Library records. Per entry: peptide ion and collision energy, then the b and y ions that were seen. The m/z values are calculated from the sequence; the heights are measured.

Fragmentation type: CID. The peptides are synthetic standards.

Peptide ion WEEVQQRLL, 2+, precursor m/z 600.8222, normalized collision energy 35
[245.1860]=11 <y2>
[265.1765]=1 <y4^2+>
[316.1292]=47 <b2>
[329.2057]=1 <y5^2+>
[378.7400]=1 <y6^2+>
[401.2871]=35 <y3>
[443.2613]=3 <y7^2+>
[445.1718]=27 <b3>
[478.7329]=20 <b7^2+>
[507.7826]=1 <y8^2+>
[529.3456]=48 <y4>
[535.2749]=100 <b8^2+>
[544.2402]=33 <b4>
[657.4042]=64 <y5>
[672.2988]=12 <b5>
[756.4727]=37 <y6>
[800.3574]=10 <b6>
[885.5153]=99 <y7>
[956.4584]=20 <b7>
[1014.5579]=5 <y8>
[1069.5425]=3 <b8>

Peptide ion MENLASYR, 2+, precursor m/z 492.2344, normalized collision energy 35
[175.1190]=4 <y1>
[248.6293]=1 <y4^2+>
[261.0904]=34 <b2>
[305.1714]=1 <y5^2+>
[338.1823]=9 <y2>
[362.1928]=2 <y6^2+>
[375.1333]=27 <b3>
[425.2143]=39 <y3>
[488.2173]=1 <b4>
[496.2514]=9 <y4>
[559.2545]=14 <b5>
[609.3355]=22 <y5>
[646.2865]=3 <b6>
[723.3784]=100 <y6>
[809.3498]=1 <b7>
[852.4210]=18 <y7>

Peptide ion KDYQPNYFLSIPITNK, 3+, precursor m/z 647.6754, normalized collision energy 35
[204.0999]=1 <b3^2+>
[244.1292]=1 <b2>
[261.1557]=1 <y2>
[268.1292]=1 <b4^2+>
[286.6738]=3 <y5^2+>
[343.2158]=1 <y6^2+>
[362.2034]=2 <y3>
[386.7318]=1 <y7^2+>
[407.1925]=1 <b3>
[443.2738]=2 <y8^2+>
[455.2087]=3 <b7^2+>
[475.2875]=1 <y4>
[516.8080]=2 <y9^2+>
[528.7429]=10 <b8^2+>
[535.2511]=13 <b4>
[572.3402]=100 <y5>
[585.2849]=14 <b9^2+>
[598.3397]=2 <y10^2+>
[628.8010]=10 <b10^2+>
[685.3430]=48 <b11^2+>
[685.4243]=48 <y6>
[703.8876]=4 <y12^2+>
[733.8694]=1 <b12^2+>
[746.3468]=2 <b6>
[772.4564]=17 <y7>
[790.4114]=5 <b13^2+>
[840.9352]=1 <b14^2+>
[849.4485]=1 <y14^2+>
[885.5404]=6 <y8>
[897.9567]=1 <b15^2+>
[906.9620]=1 <y15^2+>
[909.4101]=2 <b7>
[1032.6088]=3 <y9>
[1056.4785]=2 <b8>
[1169.5626]=1 <b9>
[1195.6721]=1 <y10>
[1256.5946]=2 <b10>
[1369.6787]=2 <b11>

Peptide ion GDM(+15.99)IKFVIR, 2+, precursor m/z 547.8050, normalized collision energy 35
[173.0557]=1 <b2>
[175.1190]=8 <y1>
[267.6736]=1 <y4^2+>
[288.2030]=10 <y2>
[320.0911]=33 <b3>
[331.7210]=2 <y5^2+>
[387.2714]=21 <y3>
[388.2631]=5 <y6^2+>
[404.2071]=1 <b7^2+>
[433.1751]=8 <b4>
[460.7491]=1 <b8^2+>
[461.7808]=100 <y7^2+>
[519.2943]=7 <y8^2+>
[534.3398]=69 <y4>
[561.2701]=1 <b5>
[662.4348]=62 <y5>
[708.3385]=6 <b6>
[775.5189]=25 <y6>
[807.4069]=7 <b7>
[920.4910]=12 <b8>
[922.5543]=1 <y7>

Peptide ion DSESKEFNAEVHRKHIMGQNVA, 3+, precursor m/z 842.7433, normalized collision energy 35
[274.1216]=4 <b5^2+>
[303.1663]=2 <y3>
[332.1089]=3 <b3>
[412.1771]=5 <b7^2+>
[419.1409]=7 <b4>
[431.2249]=7 <y4>
[435.2185]=3 <y8^2+>
[469.1985]=4 <b8^2+>
[488.2463]=6 <y5>
[499.2660]=3 <y9^2+>
[547.2358]=9 <b5>
[569.2384]=5 <b10^2+>
[577.3166]=5 <y10^2+>
[619.2868]=15 <y6>
[676.2784]=15 <b6>
[687.3021]=21 <b12^2+>
[695.3802]=31 <y12^2+>
[732.3709]=64 <y7>
[765.3526]=34 <b13^2+>
[795.4201]=14 <y14^2+>
[823.3469]=17 <b7>
[829.4001]=35 <b14^2+>
[852.4415]=7 <y15^2+>
[869.4298]=26 <y8>
[897.9295]=9 <b15^2+>
[925.9758]=38 <y16^2+>
[937.3898]=13 <b8>
[954.4716]=43 <b16^2+>
[990.4971]=100 <y17^2+>
[997.5248]=18 <y9>
[1008.4269]=4 <b9>
[1019.9918]=44 <b17^2+>
[1048.5026]=8 <b18^2+>
[1054.5446]=44 <y18^2+>
[1098.0605]=44 <y19^2+>
[1112.5319]=28 <b19^2+>
[1137.4695]=8 <b10>
[1153.6259]=10 <y10>
[1162.5819]=12 <y20^2+>
[1169.5533]=22 <b20^2+>
[1219.0875]=5 <b21^2+>
[1236.5378]=6 <b11>
[1290.6848]=4 <y11>
[1373.5968]=4 <b12>
[1518.7958]=1 <y13>
[1529.6979]=2 <b13>
[1850.9442]=1 <y16>

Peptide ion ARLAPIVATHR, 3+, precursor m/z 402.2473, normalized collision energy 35
[171.1184]=3 <b3^2+>
[175.1190]=21 <y1>
[206.6370]=1 <b4^2+>
[207.1164]=5 <y3^2+>
[228.1455]=3 <b2>
[242.6350]=23 <y4^2+>
[255.1634]=51 <b5^2+>
[292.1692]=32 <y5^2+>
[311.7054]=38 <b6^2+>
[312.1779]=38 <y2>
[341.2296]=3 <b3>
[348.7112]=6 <y6^2+>
[361.2396]=32 <b7^2+>
[397.2376]=1 <y7^2+>
[412.2667]=25 <b4>
[413.2256]=54 <y3>
[432.7561]=2 <y8^2+>
[447.2820]=6 <b9^2+>
[484.2627]=100 <y4>
[489.2982]=3 <y9^2+>
[509.3195]=9 <b5>
[515.8115]=6 <b10^2+>
[567.3488]=2 <y10^2+>
[583.3311]=42 <y5>
[622.4035]=100 <b6>
[696.4152]=3 <y6>
[721.4719]=18 <b7>
[792.5090]=3 <b8>
[793.4679]=1 <y7>
[893.5567]=1 <b9>